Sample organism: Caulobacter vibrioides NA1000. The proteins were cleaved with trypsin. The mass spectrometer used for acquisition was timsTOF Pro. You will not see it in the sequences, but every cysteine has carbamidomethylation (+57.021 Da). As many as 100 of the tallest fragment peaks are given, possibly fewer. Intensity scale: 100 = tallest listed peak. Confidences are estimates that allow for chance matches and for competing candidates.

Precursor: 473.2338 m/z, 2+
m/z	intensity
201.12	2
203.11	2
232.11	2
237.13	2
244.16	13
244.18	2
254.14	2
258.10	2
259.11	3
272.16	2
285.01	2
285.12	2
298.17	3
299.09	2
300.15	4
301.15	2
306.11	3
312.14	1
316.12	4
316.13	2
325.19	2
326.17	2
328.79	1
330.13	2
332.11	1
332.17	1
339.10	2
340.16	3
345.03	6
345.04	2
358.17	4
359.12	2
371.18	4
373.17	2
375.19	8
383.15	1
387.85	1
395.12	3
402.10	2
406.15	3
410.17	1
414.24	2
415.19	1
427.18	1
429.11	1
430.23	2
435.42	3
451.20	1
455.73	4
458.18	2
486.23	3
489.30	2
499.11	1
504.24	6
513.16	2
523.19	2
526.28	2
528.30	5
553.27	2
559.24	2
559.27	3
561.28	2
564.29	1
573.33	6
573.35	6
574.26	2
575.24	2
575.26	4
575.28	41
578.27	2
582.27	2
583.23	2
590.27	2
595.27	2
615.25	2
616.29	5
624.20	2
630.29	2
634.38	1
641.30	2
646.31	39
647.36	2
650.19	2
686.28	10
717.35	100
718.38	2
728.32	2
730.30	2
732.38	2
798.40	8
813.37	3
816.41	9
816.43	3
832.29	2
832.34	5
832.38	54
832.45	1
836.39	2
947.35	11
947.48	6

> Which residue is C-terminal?
R, arginine.

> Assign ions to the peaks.
375.19 y3 | 504.24 y4 | 575.28 y5 | 646.31 y6 | 717.35 y7 | 832.38 y8 | 300.15 b3 | 371.18 b4 | 358.17 y3-17 | 486.23 y4-18 | 553.27 b6-18 | 201.12 a2 | 272.16 a3

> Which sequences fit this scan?
IDAAAEEAR
P(correct): 99%
Lower-ranked matches: n/a

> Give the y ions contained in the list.
y3, y4, y5, y6, y7 and y8.